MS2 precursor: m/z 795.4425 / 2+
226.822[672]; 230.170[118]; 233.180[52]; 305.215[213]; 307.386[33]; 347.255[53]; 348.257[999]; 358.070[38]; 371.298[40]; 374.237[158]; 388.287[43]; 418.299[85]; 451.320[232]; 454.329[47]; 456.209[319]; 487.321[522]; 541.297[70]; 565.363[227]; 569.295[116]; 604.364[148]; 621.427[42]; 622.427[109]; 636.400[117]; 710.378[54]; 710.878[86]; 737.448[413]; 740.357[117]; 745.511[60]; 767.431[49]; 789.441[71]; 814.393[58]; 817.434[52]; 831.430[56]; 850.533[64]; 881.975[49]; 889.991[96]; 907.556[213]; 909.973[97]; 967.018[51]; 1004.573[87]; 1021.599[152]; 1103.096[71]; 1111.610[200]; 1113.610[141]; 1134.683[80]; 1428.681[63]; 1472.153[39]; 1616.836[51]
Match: [+304.2071]-C[+47.9847]INGITANK[+304.2071], 90%
Chemical formula: C54[13C]14H118N14[15N]4O22S
Theoretical neutral mass: 1588.8740 Da
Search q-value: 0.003
Measured neutral mass: 1588.870 Da
Order taken from the database: none
Fragment annotation: y1 (451.32), y2 (565.36), y3 (636.40), y4 (737.45), y5 (850.53), y6 (907.56), y7 (1021.60), y8 (1134.68), b1 (456.21), b2 (569.30), b4 (740.36), y7-NH3 (1004.57), a2 (541.30), whole tag (305.22)

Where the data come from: Protease for the digest: trypsin. The experiment used Orbitrap Fusion Lumos as its mass spectrometer.